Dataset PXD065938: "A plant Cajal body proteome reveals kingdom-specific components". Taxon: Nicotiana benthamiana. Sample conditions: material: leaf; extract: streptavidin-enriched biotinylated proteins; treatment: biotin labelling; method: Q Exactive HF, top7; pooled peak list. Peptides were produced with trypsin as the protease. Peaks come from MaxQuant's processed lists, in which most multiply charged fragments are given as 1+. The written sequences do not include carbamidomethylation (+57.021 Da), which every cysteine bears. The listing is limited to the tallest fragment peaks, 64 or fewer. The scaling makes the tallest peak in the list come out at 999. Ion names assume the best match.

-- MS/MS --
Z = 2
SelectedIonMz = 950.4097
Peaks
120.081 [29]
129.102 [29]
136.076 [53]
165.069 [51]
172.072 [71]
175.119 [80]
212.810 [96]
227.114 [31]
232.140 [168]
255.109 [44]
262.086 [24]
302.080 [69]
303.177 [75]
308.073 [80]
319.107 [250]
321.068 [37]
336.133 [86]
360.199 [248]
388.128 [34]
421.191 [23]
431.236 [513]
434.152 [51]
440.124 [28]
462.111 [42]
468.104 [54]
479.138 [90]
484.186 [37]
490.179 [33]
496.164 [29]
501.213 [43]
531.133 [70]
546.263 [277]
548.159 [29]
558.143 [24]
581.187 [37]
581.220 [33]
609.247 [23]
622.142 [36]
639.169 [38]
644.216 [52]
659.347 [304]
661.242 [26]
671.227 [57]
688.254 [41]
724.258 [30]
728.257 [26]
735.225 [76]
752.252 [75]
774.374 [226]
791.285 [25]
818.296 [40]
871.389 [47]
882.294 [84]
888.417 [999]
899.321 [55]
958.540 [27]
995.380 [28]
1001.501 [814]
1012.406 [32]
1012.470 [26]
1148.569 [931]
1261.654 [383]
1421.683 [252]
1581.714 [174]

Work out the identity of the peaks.
y9 888.417, y11 1148.569, y10 1001.501, y5 431.236, y12 1261.654, y7 659.347, y6 546.263, y13 1421.683, b3 319.107, y4 360.199, y8 774.374, y14 1581.714, y2 232.140, b4 479.138, b7-NH3 882.294, internal M[Oxidation]C 308.073, y1 175.119, b6-NH3 735.225, b6 752.252, y3 303.177, b2 172.072, b3-NH3 302.080, b7 899.321, internal M[Oxidation]CC 468.104, internal CCL 434.152, y9-NH3 871.389, b3-CH4SO 255.109, b4-NH3 462.111, b6-CH4SO 688.254, b5 639.169, internal M[Oxidation]CCL 581.187, internal CC 321.068, b5-NH3 622.142, internal CCLF 581.220, b8 1012.406, a6 724.258, immonium F 120.081, b8-NH3 995.380, internal NM[Oxidation] 262.086, internal CLF 421.191

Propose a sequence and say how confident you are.
GNM[Oxidation]CCLFINDLDAGAGR
Estimated confidence: 99%
Other contenders: nothing close

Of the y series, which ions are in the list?
y1, y2, y3, y4, y5, y6, y7, y8, y9, y10, y11, y12, y13 and y14.

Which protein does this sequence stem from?
Ribulose bisphosphate carboxylase/oxygenase activase 1, chloroplastic (Q40460, Nicotiana tabacum), residues 224 to 240 (not unique: other genes encoding it, 4).

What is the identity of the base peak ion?
For m/z 888.417, the assignment is y9: the last 9 residues (NDLDAGAGR), charge 1+.

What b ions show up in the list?
b2, b3, b4, b5, b6, b7 and b8.